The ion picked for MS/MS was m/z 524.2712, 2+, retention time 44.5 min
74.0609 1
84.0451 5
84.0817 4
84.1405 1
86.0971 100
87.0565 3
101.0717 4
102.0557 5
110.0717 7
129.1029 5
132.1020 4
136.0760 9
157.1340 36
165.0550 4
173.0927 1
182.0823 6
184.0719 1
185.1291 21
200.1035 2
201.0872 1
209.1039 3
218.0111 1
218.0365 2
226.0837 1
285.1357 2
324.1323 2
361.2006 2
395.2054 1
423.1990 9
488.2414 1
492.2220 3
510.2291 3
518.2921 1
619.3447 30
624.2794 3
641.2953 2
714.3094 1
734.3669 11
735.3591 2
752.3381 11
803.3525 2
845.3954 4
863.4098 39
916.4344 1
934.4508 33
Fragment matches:
mz,ion
132.10,y1
518.29,y4
619.34,y5
734.37,y6
863.41,y7
934.45,y8
185.13,b2
916.43,b8
845.40,y7-H2O
423.20,y7-H2O++
157.13,a2
173.09,AE-CO internal
201.09,AE internal
74.06,imm. T
84.05,imm. E-H2O
86.10,imm. L/I
102.06,imm. E
Interpretation: LAEDTRTEL
Reliability: 0.99
Modifications: none
Calculated monoisotopic mass: 1046.5244 Da
Precursor mass error: +3.3 ppm
Explained intensity: 77%
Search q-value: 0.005
Neutral mass: 1046.528 Da
Order taken from the database: R6-E8

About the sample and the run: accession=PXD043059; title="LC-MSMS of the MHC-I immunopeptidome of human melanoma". The sample comes from Homo sapiens. The sample: extract: MHC class I immunoprecipitated peptides. The samples were not digested with a protease. For these measurements the instrument was orbitrap.